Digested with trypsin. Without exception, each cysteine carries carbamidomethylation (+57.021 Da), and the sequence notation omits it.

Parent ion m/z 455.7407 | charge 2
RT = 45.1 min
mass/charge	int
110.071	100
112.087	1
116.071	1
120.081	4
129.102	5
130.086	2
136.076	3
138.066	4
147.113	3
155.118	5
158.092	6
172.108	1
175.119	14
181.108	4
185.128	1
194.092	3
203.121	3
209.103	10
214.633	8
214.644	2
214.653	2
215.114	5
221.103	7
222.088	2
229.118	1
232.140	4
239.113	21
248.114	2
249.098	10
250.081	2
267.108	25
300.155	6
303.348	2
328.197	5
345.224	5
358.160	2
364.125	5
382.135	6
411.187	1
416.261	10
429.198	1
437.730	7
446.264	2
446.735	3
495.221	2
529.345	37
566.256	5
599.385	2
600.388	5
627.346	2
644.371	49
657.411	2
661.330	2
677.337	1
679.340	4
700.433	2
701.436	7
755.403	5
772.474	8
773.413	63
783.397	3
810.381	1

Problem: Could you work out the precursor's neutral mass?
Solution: Neutral mass: 909.467 Da; formula: (m/z − 1.00728) × 2.

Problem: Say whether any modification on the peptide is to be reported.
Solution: No, none to report.

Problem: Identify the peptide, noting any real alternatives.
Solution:
#1 HEDLALGR, probability 99%

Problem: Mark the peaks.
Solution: imm(H) (110.07), imm(R-NH3) (112.09), y(1)-NH3 (158.09), y(1) (175.12), internal-LA (185.13), y(2)-NH3 (215.11), internal-DL (229.12), y(2) (232.14), a(2) (239.11), b(4)++ (248.11), b(2)-H2O (249.10), b(2) (267.11), internal-DLA (300.16), y(3)-NH3 (328.20), y(3) (345.22), internal-EDL (358.16), b(3)-H2O (364.13), b(3) (382.14), y(4) (416.26), internal-EDLA (429.20), precursor-H2O++ (446.74), b(4) (495.22), y(5) (529.35), b(5) (566.26), y(6)-NH3 (627.35), y(6) (644.37), b(6)-H2O (661.33), b(6) (679.34), y(7)-H2O (755.40), y(7) (773.41)

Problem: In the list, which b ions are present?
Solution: b2, b3, b4, b5 and b6.

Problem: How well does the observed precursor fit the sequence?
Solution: The m/z calculates to 455.7407, so the error is 0.0 ppm.

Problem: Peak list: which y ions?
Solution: y1, y2, y3, y4, y5, y6 and y7.